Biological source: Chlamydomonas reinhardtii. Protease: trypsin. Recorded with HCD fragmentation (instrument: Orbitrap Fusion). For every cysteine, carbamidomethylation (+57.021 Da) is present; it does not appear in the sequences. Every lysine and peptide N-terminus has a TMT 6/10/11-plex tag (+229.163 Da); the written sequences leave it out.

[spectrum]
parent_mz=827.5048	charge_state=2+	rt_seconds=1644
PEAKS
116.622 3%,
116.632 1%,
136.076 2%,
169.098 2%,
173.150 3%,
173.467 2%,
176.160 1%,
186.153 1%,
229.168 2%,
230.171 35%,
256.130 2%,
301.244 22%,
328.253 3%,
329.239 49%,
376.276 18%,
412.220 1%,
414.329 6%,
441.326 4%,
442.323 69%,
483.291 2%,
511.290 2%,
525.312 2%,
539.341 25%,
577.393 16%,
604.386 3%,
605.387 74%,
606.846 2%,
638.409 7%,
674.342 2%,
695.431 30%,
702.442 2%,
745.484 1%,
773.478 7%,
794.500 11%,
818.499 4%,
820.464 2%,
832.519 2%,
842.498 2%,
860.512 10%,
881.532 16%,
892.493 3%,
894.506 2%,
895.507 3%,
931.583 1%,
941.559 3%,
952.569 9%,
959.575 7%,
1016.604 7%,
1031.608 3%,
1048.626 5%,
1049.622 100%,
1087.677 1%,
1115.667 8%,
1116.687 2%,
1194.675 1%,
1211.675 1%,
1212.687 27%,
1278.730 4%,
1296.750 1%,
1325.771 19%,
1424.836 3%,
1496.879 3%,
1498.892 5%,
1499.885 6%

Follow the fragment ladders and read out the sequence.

The neutral mass of the precursor (m/z 827.5048, 2+) is 1652.995 Da.

The y series is read from the C-terminus and starts from water plus a proton (19.018):
y1 376.276: +357.258 = K(+229.16)
y2 539.341: +163.065 = Y
y3 638.409: +99.068 = V
y4 695.431: +57.022 = G
y5 794.500: +99.069 = V
y6 881.532: +87.032 = S
y7 952.569: +71.037 = A
y8 1049.622: +97.053 = P
y9 1212.687: +163.065 = Y
y10 1325.771: +113.084 = L/I
Last y ion to MH+: 328.23 = V with the terminal +229.16

Start at 1.007 (a proton) and follow the b series from the N-terminus:
b1 329.239: +328.232 = V with the terminal +229.16
b2 442.323: +113.084 = L/I
b3 605.387: +163.064 = Y
b4 702.442: +97.055 = P
b5 773.478: +71.036 = A
b6 860.512: +87.034 = S
b7 959.575: +99.063 = V
b8 1016.604: +57.029 = G
b9 1115.667: +99.063 = V
b10 1278.730: +163.063 = Y
Remaining mass between the last b ion and MH+ - H2O: 357.26 = K(+229.16)

With a calculated mass of 1652.991 Da, VLYPASVGVYK is the matched peptide. Note that the steps do not separate L from I.

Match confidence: 99%
Fragment matches: 376.276 is y1 +K; 539.341 is y2 +Y; 638.409 is y3 +V; 695.431 is y4 +G; 794.500 is y5 +V; 881.532 is y6 +S; 952.569 is y7 +A; 1049.622 is y8 +P; 525.312 is y8++; 1212.687 is y9 +Y; 606.846 is y9++; 1325.771 is y10 +L; 329.239 is b1 +V; 442.323 is b2 +L; 605.387 is b3 +Y; 702.442 is b4 +P; 773.478 is b5 +A; 860.512 is b6 +S; 959.575 is b7 +V; 1016.604 is b8 +G; 1115.667 is b9 +V; 1278.730 is b10 +Y; 1031.608 is y8-H2O; 1194.675 is y9-H2O; 842.498 is b6-H2O; 301.244 is a1; 414.329 is a2; 577.393 is a3; 745.484 is a5; 832.519 is a6; 931.583 is a7; 1087.677 is a9; 818.499 is parent-H2O++; 169.098 is internal-PA; 256.130 is internal-PAS; 412.220 is internal-PASVG; 511.290 is internal-PASVGV; 136.076 is Y immonium; 230.171 is intact tag